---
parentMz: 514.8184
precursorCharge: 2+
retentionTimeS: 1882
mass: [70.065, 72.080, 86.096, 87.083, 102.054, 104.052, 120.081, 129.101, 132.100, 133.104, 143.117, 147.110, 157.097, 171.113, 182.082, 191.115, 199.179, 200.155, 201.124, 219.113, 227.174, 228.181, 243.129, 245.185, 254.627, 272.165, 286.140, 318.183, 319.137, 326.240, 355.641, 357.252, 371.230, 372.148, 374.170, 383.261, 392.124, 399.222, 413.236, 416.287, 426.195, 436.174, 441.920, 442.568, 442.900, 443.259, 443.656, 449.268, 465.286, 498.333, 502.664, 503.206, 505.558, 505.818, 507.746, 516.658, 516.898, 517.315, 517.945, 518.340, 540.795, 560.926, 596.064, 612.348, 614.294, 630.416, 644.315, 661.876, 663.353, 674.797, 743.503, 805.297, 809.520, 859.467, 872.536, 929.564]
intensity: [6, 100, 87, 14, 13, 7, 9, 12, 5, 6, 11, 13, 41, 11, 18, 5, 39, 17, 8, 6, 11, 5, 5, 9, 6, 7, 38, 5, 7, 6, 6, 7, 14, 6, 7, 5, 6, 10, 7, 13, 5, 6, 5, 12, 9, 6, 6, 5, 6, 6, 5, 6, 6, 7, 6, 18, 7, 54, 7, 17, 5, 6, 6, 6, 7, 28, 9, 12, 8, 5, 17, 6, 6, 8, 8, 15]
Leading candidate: VGELITGIVK
Conf.: high, 99%
PTMs: none
Mass error: -5.3 ppm
Explained intensity: 52%
Cleavages seen: 6 of 9
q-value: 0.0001
Source protein: Transcription termination/antitermination protein NusA (nusA, G4T3D4)
Interpreted peaks: imm V = 72.080, imm L/I = 86.096, imm E = 102.054, a2 = 129.101, int GI-CO = 143.117, y1 = 147.110, b2 = 157.097, int GI = 171.113, int LI-CO = 199.179, int LI = 227.174, b3 = 286.140, a4 = 371.230, b4 = 399.222, int GELI = 413.236, y4 = 416.287, y9(2+) = 465.286, p-H2O(2+) = 505.818, y6 = 630.416, y7 = 743.503, y8 = 872.536, y9 = 929.564

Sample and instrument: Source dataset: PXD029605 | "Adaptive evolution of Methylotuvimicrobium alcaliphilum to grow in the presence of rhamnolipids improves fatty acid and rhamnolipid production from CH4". The sample originates from Methylotuvimicrobium alcaliphilum 20Z. The study asks how a Methylotuvimicrobium alcaliphilum strain adapted by laboratory evolution to tolerate rhamnolipids differs from its parent when grown on methane without rhamnolipids. The wild-type and adapted (DASS) strains were grown in triplicate in Pi medium under methane–air, and cells were harvested at 24 and 48 h for whole-proteome analysis. Proteomic results were combined with metabolite and fatty acid measurements. Recorded for this sample: material: cells; medium: Pi medium with methane. Proteins were digested with trypsin. Tandem mass spectra were obtained on 6550 iFunnel Q-TOF LC/MS.